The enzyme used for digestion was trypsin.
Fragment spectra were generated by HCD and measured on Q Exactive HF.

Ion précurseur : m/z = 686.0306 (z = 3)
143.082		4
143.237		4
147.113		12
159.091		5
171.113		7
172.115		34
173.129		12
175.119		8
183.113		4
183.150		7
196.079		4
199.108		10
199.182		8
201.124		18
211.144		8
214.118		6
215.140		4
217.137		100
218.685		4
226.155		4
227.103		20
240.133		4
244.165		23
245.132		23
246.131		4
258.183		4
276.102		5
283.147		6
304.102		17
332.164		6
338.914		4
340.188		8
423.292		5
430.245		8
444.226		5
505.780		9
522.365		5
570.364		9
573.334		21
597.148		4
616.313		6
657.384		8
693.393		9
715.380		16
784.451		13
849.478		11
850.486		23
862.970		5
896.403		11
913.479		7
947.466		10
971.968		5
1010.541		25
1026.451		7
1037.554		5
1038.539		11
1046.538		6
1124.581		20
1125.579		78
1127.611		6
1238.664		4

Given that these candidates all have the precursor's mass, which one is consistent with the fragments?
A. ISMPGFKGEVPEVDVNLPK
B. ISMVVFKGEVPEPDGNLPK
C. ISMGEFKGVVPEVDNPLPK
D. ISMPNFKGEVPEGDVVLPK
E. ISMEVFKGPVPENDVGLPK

Choice A (ISMPGFKGEVPEVDVNLPK).

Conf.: 99%
Fragment ions:
- 147.11: y1
- 173.13: a2
- 183.11: b2-18
- 201.12: b2
- 226.16: y2-18
- 244.17: y2
- 332.16: b3
- 430.25: internal PGFK
- 505.78: y9^2
- 570.36: y5
- 616.31: internal PGFKGE
- 784.45: y7
- 862.97: y16^2
- 947.47: b9
- 1046.54: b10
- 1125.58: b11-18
- 1238.66: y11